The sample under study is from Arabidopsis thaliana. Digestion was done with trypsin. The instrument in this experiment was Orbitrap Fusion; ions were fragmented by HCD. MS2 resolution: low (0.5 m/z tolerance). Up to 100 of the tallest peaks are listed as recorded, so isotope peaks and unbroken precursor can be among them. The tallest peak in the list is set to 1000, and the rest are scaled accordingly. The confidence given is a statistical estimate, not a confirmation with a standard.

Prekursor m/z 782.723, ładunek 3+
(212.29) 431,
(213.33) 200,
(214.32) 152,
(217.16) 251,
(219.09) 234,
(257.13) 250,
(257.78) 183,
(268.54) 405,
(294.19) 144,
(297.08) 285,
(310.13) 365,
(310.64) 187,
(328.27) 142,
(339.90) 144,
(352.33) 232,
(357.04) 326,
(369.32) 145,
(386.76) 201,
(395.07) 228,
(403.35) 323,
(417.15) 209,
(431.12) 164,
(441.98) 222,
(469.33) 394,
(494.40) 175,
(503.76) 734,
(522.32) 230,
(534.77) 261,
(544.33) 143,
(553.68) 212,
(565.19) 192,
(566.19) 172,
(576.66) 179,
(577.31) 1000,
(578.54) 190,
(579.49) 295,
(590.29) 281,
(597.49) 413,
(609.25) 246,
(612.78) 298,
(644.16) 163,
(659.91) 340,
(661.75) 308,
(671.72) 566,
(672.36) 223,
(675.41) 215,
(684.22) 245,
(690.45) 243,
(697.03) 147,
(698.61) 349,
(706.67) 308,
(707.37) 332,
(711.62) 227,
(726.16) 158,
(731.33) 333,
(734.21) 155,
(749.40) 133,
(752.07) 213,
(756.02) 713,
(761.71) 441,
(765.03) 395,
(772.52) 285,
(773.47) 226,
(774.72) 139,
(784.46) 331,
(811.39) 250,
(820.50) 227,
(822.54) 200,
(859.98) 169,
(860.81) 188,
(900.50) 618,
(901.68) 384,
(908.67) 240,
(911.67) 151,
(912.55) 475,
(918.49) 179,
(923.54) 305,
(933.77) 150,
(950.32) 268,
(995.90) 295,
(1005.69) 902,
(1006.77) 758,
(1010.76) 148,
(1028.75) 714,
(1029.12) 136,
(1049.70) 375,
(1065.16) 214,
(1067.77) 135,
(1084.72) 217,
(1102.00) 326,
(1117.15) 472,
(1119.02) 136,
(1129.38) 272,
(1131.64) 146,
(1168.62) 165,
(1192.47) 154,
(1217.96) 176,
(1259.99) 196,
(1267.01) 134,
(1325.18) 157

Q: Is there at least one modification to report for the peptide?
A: Negative.

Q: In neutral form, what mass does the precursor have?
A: In daltons, 2345.147, from (m/z − 1.00728) × 3.

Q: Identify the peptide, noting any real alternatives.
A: RVEEEEQQTPDPFAIPIGYK - 99%

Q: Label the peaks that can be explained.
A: y2 at 310.13; y5 at 577.31; y6 at 690.45; y7 at 761.71; y8 at 908.67; y9 at 1005.69; y12^2+ at 659.91; b4^2+ at 257.78; b6 at 772.52; b6^2+ at 386.76; b7 at 900.50; b8 at 1028.75; b11^2+ at 671.72; b7 M+1 at 901.68

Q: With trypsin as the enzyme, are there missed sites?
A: Yes, 1: after R1.

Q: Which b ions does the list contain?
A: b4, b6, b7, b8 and b11.

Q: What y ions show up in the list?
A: y2, y5, y6, y7, y8, y9 and y12.